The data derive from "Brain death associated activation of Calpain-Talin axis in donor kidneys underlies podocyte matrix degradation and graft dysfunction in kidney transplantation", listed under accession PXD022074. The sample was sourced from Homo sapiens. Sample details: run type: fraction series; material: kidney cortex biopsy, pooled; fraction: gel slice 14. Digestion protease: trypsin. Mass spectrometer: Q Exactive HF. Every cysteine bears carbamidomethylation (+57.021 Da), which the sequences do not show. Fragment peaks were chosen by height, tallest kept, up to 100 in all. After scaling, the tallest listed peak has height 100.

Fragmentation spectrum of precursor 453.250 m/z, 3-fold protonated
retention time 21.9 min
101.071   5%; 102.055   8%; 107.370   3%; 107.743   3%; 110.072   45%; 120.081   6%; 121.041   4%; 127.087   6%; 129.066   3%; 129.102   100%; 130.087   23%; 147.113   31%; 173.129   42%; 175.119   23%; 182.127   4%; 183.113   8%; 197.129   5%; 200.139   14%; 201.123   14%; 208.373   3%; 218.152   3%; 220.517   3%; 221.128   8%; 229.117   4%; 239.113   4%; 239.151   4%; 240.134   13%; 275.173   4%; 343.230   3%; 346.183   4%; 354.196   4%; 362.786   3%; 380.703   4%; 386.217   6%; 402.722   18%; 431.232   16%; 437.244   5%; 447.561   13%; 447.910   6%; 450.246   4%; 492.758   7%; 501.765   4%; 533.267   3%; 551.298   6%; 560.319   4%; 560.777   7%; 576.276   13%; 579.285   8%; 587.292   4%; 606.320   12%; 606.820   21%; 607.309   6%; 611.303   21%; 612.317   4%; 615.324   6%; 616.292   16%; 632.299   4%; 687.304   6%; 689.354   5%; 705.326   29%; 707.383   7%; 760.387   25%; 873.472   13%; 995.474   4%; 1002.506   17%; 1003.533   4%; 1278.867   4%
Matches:
1. KQVEIAQ(+0.98)REGAK (confidence 99%)
Calculated mass: 1356.7361 Da
Neutral mass: 1356.728 Da
Matched peaks: 101.07 -> Imm-Q | 102.06 -> Imm-E | 120.08 -> b2-H2O++ | 129.10 -> y1-H2O | 130.09 -> y1-NH3 | 147.11 -> y1 | 200.14 -> y2-H2O | 201.12 -> y2-NH3 | 218.15 -> y2 | 239.15 -> b2-H2O | 240.13 -> b2-NH3 | 275.17 -> y3 | 380.70 -> y7++ | 437.24 -> y8++ | 492.76 -> y9-H2O++ | 501.77 -> y9++ | 551.30 -> y10++ | 560.32 -> y5 | 606.32 -> b11++ | 606.82 -> y11-NH3++ | 615.32 -> y11++ | 689.35 -> y6 | 760.39 -> y7 | 873.47 -> y8 | 1002.51 -> y9